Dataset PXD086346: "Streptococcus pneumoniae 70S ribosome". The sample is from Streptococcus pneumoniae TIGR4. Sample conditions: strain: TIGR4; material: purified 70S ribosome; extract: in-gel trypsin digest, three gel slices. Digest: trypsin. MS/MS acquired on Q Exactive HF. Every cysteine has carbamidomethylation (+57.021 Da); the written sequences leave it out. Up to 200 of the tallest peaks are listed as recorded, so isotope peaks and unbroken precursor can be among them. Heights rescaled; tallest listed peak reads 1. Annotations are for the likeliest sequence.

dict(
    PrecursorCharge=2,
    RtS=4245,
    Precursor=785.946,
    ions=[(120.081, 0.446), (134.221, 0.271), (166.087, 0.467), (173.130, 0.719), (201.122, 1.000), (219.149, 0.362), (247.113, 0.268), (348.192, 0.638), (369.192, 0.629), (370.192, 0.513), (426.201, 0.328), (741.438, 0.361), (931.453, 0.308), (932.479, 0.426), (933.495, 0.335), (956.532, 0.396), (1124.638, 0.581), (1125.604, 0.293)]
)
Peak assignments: imm. F = 120.08; a2 = 173.13; b2 = 201.12; b3 = 348.19; PNVD internal = 426.20; y9 = 956.53; y11 = 1124.64
Rank 1: TVFVPAPNVDSAILK
Confidence: 0.90
Modifications: none; Molecular formula: C73H119N17O21; Calculated mass: 1569.8766 Da; Organism: Streptococcus pneumoniae